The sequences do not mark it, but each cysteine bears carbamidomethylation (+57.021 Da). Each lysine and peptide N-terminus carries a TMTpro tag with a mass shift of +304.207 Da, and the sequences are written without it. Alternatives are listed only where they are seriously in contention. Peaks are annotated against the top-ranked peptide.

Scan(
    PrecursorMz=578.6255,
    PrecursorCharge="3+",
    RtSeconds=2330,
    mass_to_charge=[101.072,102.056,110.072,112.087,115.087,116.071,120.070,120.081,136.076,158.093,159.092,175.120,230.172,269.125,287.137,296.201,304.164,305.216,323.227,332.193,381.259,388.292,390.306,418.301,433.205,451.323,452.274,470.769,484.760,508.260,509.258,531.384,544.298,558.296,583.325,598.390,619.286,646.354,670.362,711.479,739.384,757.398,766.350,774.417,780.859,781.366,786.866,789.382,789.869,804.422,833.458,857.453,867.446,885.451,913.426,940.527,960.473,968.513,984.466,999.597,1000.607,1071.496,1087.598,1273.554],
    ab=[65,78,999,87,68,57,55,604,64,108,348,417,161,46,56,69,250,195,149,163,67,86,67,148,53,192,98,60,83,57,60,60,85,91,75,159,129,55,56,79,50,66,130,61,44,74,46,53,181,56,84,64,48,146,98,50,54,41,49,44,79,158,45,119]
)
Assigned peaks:
| m/z | ion |
|---|---|
| 175.12 | y1 |
| 304.16 | y2 |
| 433.21 | y3 |
| 619.29 | y4 |
| 766.35 | y5 |
| 913.43 | y6 |
| 984.47 | y7 |
| 1071.50 | y8 |
| 1273.55 | y10 |
| 332.19 | b3 2+ |
| 968.51 | b6 |
| 484.76 | b6 2+ |
| 558.30 | b7 2+ |
| 158.09 | y1-NH3 |
| 287.14 | y2-NH3 |
| 646.35 | b3-NH3 |
| 804.42 | b5-NH3 |
| 940.53 | a6 |
| 102.06 | Imm-E |
| 112.09 | Imm-R-NH3 |
| 120.08 | Imm-F |
| 159.09 | Imm-W |
| 305.22 | cleaved tag |
First choice: RSDSAFFWEER
ID confidence: 99%
Next best: none close
Mods: only the fixed ones | Chemical formula: C72[13C]7H113N19[15N]2O23 | Mass error: +3.1 ppm | Matched intensity: 45% | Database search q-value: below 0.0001 | Stretches of unproven order: S2-D3

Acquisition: Material from Mus musculus was analysed. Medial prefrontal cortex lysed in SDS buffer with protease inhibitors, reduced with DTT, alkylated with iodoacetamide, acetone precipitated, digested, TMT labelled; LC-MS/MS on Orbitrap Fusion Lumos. Sample conditions: material: medial prefrontal cortex. The peptides come from proteins digested with trypsin. Note that the instrument was Orbitrap Fusion Lumos.